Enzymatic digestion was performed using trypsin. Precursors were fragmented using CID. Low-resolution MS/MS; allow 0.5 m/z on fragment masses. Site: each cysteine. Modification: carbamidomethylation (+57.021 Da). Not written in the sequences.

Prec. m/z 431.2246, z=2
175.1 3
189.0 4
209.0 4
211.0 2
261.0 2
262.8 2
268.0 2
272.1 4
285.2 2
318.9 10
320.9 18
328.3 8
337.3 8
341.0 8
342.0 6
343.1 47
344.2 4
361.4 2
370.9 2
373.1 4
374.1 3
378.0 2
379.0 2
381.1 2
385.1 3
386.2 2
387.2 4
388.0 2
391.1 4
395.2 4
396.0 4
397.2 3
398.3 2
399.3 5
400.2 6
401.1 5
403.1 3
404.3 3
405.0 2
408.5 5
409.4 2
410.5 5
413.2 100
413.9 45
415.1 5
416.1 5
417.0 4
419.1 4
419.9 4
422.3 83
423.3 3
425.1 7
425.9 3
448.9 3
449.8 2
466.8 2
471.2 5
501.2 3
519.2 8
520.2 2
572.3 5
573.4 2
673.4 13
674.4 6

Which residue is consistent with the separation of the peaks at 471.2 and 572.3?
Here the gap is 101.1, a match for threonine (T) with its residue mass of 101.0.

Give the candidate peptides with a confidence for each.
1. STTTQPAR	secure, 99%

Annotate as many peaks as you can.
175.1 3 y1
189.0 4 b2
209.0 4 unknown
211.0 2 unknown
261.0 2 unknown
262.8 2 unknown
268.0 2 unknown
272.1 4 b3-H2O
285.2 2 unknown
318.9 10 unknown
320.9 18 unknown
328.3 8 unknown
337.3 8 y6^2
341.0 8 unknown
342.0 6 unknown
343.1 47 y3
344.2 4 unknown
361.4 2 unknown
370.9 2 unknown
373.1 4 unknown
374.1 3 unknown
378.0 2 unknown
379.0 2 unknown
381.1 2 unknown
385.1 3 unknown
386.2 2 unknown
387.2 4 unknown
388.0 2 unknown
391.1 4 b4
395.2 4 unknown
396.0 4 unknown
397.2 3 unknown
398.3 2 unknown
399.3 5 unknown
400.2 6 unknown
401.1 5 unknown
403.1 3 unknown
404.3 3 unknown
405.0 2 unknown
408.5 5 unknown
409.4 2 unknown
410.5 5 unknown
413.2 100 unknown
413.9 45 unknown
415.1 5 unknown
416.1 5 unknown
417.0 4 unknown
419.1 4 unknown
419.9 4 unknown
422.3 83 precursor-H2O^2
423.3 3 unknown
425.1 7 unknown
425.9 3 unknown
448.9 3 unknown
449.8 2 unknown
466.8 2 unknown
471.2 5 y4
501.2 3 b5-H2O
519.2 8 b5
520.2 2 b5 iso1
572.3 5 y5
573.4 2 y5 iso1
673.4 13 y6
674.4 6 y6 iso1